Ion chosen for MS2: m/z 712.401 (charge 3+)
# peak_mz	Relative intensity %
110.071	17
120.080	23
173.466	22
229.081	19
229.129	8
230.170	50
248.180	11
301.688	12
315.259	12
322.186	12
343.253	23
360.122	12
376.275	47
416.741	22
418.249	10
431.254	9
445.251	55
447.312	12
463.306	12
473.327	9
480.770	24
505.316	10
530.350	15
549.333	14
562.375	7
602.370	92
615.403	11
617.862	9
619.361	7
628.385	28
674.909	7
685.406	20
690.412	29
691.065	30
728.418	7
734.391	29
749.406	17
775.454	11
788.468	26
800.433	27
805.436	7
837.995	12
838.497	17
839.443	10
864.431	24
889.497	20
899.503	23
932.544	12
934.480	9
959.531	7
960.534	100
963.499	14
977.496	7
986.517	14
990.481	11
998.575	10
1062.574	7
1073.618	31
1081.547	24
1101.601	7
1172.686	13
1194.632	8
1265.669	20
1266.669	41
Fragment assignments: 960.53 [b8], 602.37 [y3], 230.17 [whole tag], 376.28 [y1], 1073.62 [b9], 691.07 [p-CH4SO³⁺], 628.39 [b4], 800.43 [y5-CH4SO], 864.43 [y5], 899.50 [y6-CH4SO], 120.08 [Imm-F], 889.50 [b7], 685.41 [y4-CH4SO], 749.41 [y4], 963.50 [y6], 1172.69 [b10], 301.69 [y3²⁺], 360.12 [internal DM[+15.9949]P], 932.54 [a8], 775.45 [b5], 998.58 [y7-CH4SO], 505.32 [y2], 418.25 [b2], 1062.57 [y7]
Best hit: [+229.1629]-STPLFGGAIVVDM[+15.9949]PEK[+229.1629] (high)
Chemical formula: C91[13C]8H161N19[15N]2O28S | Theoretical neutral mass: 2134.1750 Da | Matched intensity: 51% | Cleavages seen: 12 of 15 | Protein match: Uncharacterized protein (CTHT_0017570, G0S2K7) | Position in protein: 8-23 | Protein's organism: Chaetomium thermophilum | Measured neutral mass: 2134.181 Da | Residues the ladder does not order: S1-T2, P3-L4

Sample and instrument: organism=Thermochaetoides thermophila. Protein cleavage by trypsin. For these measurements the instrument was Q Exactive Plus and fragmentation was done by HCD.